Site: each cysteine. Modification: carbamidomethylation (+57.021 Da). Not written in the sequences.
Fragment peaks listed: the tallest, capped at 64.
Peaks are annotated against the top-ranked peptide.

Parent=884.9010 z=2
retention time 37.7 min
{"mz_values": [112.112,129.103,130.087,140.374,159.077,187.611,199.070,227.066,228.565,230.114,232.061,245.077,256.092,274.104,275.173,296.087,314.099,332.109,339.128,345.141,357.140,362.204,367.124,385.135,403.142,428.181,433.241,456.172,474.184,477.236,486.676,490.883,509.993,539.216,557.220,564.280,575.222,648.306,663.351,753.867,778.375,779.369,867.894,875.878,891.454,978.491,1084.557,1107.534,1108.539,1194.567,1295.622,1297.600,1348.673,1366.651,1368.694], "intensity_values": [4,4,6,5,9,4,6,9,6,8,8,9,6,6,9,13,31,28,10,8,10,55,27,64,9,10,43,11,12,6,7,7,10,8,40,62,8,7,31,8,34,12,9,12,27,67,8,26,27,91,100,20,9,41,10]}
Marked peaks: 1295.622 = y12; 1194.567 = y11; 978.491 = y9; 385.135 = b4-18; 564.280 = y5; 362.204 = y3; 433.241 = y4; 1366.651 = y13; 557.220 = b6-18; 778.375 = y7; 663.351 = y6; 314.099 = b3-18; 332.109 = b3; 1108.539 = y10 iso1; 891.454 = y8; 1107.534 = y10; 474.184 = b5; 456.172 = b5-18; 227.066 = b2-18; 245.077 = b2; 159.077 = internal SA; 403.142 = b4; 275.173 = y2; 753.867 = y15-18^2; 345.141 = internal DSAA; 230.114 = internal SAA; 648.306 = y12^2; 256.092 = internal DSA-18; 274.104 = internal DSA; 130.087 = y1-17; 129.103 = y1-18
Call: EDSAATSESLDVMASQK - 0.99
Source protein: Myelin basic protein (MBP, P02686); Location: 122-138; Protein's organism: Homo sapiens; Order not fixed by the main ion series: E1-D2, Q16-K17

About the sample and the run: The specimen is from Homo sapiens. Fragmented using HCD.